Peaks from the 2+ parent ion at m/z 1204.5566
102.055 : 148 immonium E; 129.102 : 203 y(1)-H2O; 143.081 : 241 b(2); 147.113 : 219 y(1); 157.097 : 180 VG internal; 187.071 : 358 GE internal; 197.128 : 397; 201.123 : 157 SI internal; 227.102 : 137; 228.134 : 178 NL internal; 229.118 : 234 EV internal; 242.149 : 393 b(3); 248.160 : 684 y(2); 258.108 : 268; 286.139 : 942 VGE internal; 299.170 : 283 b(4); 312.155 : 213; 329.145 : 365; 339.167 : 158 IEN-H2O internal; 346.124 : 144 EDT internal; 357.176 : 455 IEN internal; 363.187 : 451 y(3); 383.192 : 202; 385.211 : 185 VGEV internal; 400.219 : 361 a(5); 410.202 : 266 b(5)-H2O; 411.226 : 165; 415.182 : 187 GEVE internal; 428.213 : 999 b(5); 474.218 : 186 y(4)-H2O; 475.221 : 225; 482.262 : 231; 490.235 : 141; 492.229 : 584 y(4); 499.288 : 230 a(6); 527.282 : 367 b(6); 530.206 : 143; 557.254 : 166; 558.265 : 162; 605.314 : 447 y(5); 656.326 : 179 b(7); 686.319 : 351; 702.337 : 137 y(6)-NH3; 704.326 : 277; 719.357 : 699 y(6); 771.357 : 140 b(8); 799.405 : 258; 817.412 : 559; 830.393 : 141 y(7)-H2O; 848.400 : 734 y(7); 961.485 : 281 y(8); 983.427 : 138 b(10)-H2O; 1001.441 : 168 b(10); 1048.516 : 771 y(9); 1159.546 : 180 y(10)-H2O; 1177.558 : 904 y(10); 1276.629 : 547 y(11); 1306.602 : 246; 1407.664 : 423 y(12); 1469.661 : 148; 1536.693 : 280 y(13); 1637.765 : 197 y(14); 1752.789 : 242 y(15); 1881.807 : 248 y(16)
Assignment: AAVGEVEDTEMVESIENLEDTK
Estimated probability: 0.99
Modifications: none
Theoretical neutral mass: 2407.0948 Da
Cleavages seen: 20 of 21
Source protein: DNA replication licensing factor Mcm2 (Mcm2, P49735)
Organism: Drosophila melanogaster
Observed mass: 2407.099 Da
Order taken from the database: none

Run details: Species sampled: Drosophila melanogaster. Digested with trypsin. Precursors were fragmented using HCD; instrument: Q Exactive.